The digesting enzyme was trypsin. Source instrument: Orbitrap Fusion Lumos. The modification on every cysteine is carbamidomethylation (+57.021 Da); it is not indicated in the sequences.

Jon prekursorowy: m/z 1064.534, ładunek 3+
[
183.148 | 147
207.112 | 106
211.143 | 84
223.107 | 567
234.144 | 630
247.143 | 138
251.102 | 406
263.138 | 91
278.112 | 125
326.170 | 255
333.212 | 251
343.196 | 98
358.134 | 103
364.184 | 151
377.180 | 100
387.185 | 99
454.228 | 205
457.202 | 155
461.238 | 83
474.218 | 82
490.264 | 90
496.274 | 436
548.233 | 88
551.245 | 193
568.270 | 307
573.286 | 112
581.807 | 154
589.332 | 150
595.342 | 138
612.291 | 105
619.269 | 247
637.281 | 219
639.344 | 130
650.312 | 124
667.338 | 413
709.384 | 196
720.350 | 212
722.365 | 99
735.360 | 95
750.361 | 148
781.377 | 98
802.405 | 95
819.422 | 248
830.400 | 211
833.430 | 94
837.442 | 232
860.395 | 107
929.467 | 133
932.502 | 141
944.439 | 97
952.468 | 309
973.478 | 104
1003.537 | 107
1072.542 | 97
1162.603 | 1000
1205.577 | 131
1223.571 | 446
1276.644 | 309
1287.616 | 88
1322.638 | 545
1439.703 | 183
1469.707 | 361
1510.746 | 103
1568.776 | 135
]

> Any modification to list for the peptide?
None to report.

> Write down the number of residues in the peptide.
Number of residues: 28.

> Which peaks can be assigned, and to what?
| m/z | ion |
|---|---|
| 234.144 | y2 +SK |
| 333.212 | y3 +V |
| 496.274 | y4 +Y |
| 595.342 | y5 +V |
| 709.384 | y6 +N |
| 837.442 | y7 +Q |
| 952.468 | y8 +D |
| 1162.603 | y10 +PL |
| 581.807 | y10^2+ |
| 1276.644 | y11 +N |
| 1439.703 | y12 +Y |
| 1510.746 | y13 +A |
| 251.102 | b2 +SY |
| 364.184 | b3 +L |
| 637.281 | b6 +SDA |
| 750.361 | b7 +I |
| 1223.571 | b11 |
| 612.291 | b11^2+ |
| 1322.638 | b12 +V |
| 1469.707 | b13 +F |
| 735.360 | b13^2+ |
| 1568.776 | b14 +V |
| 573.286 | y10-17^2+ |
| 548.233 | b5-18 |
| 619.269 | b6-18 |
| 223.107 | a2 |
| 722.365 | a7 |
| 183.148 | int. PL-28 |
| 211.143 | int. PL |
| 247.143 | int. VF |
| 263.138 | int. VY |
| 278.112 | int. YN |
| 326.170 | int. PLD |
| 343.196 | int. KDV |
| 358.134 | int. DQN |
| 377.180 | int. NVY |
| 387.185 | int. LSDA |
| 454.228 | int. PLDQ |
| 457.202 | int. DQNV |
| 461.238 | int. DVFV |
| 474.218 | int. TEKD |
| 490.264 | int. KDVF |
| 568.270 | int. PLDQN |
| 667.338 | int. PLDQNV |

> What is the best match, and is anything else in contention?
SYLSDAITEKDVFVLAYNPLDQNVYVSK [0.99]

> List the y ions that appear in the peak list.
y2, y3, y4, y5, y6, y7, y8, y10, y11, y12 and y13.

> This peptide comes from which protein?
Chalcone isomerase domain-containing protein (Fjoh_0456, A5FMS3), residues 126 to 153.